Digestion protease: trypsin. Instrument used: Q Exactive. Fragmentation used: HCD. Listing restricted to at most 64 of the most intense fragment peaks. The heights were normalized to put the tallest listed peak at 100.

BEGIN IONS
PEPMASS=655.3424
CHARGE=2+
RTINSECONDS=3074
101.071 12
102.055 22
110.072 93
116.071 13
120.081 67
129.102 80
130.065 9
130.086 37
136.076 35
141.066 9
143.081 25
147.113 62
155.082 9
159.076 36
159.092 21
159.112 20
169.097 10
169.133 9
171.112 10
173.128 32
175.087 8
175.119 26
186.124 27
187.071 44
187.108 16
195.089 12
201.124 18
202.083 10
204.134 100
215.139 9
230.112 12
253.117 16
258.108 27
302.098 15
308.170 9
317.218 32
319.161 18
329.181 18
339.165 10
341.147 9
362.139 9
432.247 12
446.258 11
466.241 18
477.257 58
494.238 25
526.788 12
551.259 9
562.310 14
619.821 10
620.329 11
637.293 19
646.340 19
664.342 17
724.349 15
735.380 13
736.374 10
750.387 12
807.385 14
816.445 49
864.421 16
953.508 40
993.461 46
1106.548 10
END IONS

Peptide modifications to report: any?
Yes, it has deamidation on N2.

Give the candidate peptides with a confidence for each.
AN(+0.98)AVHGLAEEIGK (confidence 99%)

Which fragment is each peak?
102.055 = imm E, 110.072 = imm H, 129.102 = y1-H2O, 130.086 = y1-NH3, 147.113 = y1, 159.076 = a2, 171.112 = AV internal, 186.124 = y2-H2O, 187.071 = b2, 187.108 = y2-NH3, 195.089 = HG internal, 204.134 = y2, 230.112 = a3, 258.108 = b3, 308.170 = AVH internal, 317.218 = y3, 339.165 = b4-H2O, 446.258 = y4, 466.241 = a5, 477.257 = y9^2, 494.238 = b5, 526.788 = y10^2, 551.259 = b6, 562.310 = y11^2, 619.821 = y12^2, 620.329 = y12^2+i, 646.340 = y6, 664.342 = b7, 735.380 = b8, 816.445 = y8, 864.421 = b9, 953.508 = y9, 993.461 = b10, 1106.548 = b11